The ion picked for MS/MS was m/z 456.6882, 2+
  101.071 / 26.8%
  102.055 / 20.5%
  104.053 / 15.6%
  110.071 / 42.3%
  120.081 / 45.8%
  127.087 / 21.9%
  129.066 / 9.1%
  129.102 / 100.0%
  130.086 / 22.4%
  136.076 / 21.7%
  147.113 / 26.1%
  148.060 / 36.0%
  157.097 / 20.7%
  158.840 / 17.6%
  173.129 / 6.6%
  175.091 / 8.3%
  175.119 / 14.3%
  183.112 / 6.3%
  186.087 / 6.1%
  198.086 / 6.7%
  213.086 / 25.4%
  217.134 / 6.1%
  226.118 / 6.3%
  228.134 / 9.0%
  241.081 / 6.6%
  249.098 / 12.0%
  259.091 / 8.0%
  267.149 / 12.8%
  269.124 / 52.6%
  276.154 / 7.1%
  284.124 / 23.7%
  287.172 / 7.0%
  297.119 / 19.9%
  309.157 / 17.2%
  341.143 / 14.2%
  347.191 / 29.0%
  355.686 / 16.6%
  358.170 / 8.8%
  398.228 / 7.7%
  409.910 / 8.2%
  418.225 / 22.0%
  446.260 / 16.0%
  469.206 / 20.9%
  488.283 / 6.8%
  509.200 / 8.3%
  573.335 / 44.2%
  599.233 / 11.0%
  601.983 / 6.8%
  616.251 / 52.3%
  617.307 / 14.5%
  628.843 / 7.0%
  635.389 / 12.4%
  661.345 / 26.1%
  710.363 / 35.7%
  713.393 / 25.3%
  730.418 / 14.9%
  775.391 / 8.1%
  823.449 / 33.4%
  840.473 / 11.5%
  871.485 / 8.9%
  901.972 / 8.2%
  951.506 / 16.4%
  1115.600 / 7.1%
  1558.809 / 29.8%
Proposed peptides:
1) (pyro)-QGGAPDAGQE	90%
Modifications: cyclisation to pyroglutamate on the N-terminus
Molecular formula: C36H53N11O17
Share of listed intensity explained: 20%
Bonds covered: 3 of 9
Measured neutral mass: 911.362 Da
Annotated peaks:
imm Q 101.071
imm E 102.055
y1 148.060
a3 198.086
y2-NH3 259.091
a4 269.124
b4 297.119
b6 509.200
y6-NH3 599.233
y6 616.251

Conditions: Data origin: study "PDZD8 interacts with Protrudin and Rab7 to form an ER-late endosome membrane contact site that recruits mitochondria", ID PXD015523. The biological material was derived from Homo sapiens. Recorded for this sample: strain: HCT116; material: cells; treatment: DSP crosslinking; extract: immunoprecipitation, on-bead tryptic digest. Peptides were produced with trypsin as the protease. The mass spectrometer was Q Exactive Plus. The peak lists were processed by MaxQuant, which moves fragments of known charge to their 1+ m/z.